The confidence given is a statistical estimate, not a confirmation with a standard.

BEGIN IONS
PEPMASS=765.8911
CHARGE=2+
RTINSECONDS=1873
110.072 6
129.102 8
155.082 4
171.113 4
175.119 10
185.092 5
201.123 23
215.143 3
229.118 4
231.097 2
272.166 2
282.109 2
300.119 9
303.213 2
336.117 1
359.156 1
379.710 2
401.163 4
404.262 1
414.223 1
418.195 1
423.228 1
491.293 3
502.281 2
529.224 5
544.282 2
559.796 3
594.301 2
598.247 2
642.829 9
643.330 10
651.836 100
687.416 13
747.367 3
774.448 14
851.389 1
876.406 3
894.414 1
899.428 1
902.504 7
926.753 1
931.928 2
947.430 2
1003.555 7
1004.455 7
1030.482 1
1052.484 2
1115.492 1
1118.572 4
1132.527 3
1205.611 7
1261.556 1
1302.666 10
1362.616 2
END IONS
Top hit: DIPSDTQSPVSTKR
Est. probability: 99%
Modifications: none
Molecular formula: C63H107N19O25
Calculated mass: 1529.7686 Da
Backbone bonds with an ion: 11 of 13
Source protein: Myb-binding protein 1A (Mybbp1a, Q7TPV4)
Species: Mus musculus
Measured neutral mass: 1529.768 Da
Residues whose order the peaks leave open: D1-I2, P9-V10
Peak assignments: y12++ at 651.836, a2 at 201.123, y7 at 774.448, y6 at 687.416, y12 at 1302.666, y12-NH3++ at 643.330, y1 at 175.119, internal PSD at 300.119, y12-H2O++ at 642.829, y9 at 1003.555, y11 at 1205.611, y8 at 902.504, internal PS at 185.092, internal PSDTQ at 529.224, y10 at 1118.572, b2 at 229.118, y4 at 491.293, y10++ at 559.796, internal PSD-H2O at 282.109, y11-H2O++ at 594.301, y2 at 303.213, y9++ at 502.281, y3 at 404.262
Probable co-eluting peptide: AVTEQGAELSNEER, 2+, precursor 766.86. Ions: b2 at 171.113, y6 at 747.367, y7 at 876.406, y10 at 1132.527, y12 at 1362.616

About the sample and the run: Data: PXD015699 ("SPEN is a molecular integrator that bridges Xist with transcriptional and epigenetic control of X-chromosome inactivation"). Sample species: Mus musculus. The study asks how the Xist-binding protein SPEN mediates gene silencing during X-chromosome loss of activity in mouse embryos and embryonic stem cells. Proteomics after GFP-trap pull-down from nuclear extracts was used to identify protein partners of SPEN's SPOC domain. Recorded for this sample: material: nuclear extract; extract: GFP-trap immunoprecipitate. Enzyme: trypsin. Spectra were recorded on Q Exactive HF-X using HCD fragmentation.